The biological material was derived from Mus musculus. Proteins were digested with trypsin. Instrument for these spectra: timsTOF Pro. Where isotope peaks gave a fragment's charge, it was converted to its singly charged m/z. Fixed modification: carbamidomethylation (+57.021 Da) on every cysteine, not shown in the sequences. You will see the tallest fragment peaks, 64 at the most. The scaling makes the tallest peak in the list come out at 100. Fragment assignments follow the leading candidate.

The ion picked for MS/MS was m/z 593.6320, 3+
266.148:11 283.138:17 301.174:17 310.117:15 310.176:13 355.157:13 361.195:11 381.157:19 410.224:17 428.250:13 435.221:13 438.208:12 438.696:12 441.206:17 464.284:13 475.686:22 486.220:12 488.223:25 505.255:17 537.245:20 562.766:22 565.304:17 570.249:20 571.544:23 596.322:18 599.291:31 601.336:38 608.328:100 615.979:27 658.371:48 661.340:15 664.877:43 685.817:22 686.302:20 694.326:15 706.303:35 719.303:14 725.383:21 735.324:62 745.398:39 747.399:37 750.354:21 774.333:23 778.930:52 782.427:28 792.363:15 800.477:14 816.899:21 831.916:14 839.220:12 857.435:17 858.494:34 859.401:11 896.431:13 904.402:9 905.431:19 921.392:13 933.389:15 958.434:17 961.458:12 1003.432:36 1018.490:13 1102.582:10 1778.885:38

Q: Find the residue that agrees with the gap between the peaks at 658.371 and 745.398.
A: The distance between the peaks is 87.027, which fits the residue mass of serine (S), 87.032.

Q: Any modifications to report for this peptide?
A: No reportable modification.

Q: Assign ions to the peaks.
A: 301.17 y5^2 | 441.21 b4-18 | 464.28 y4 | 570.25 b5-18 | 596.32 y10^2 | 601.34 y5 | 658.37 y6 | 735.32 b6 | 745.40 y7 | 816.90 b14^2 | 858.49 y8 | 1778.89 prec

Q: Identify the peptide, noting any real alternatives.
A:
1. ESNKEFWLSGHAVFK (almost certain, 99%)

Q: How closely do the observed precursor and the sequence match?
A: The expected m/z is 593.6335, making the error -2.6 ppm.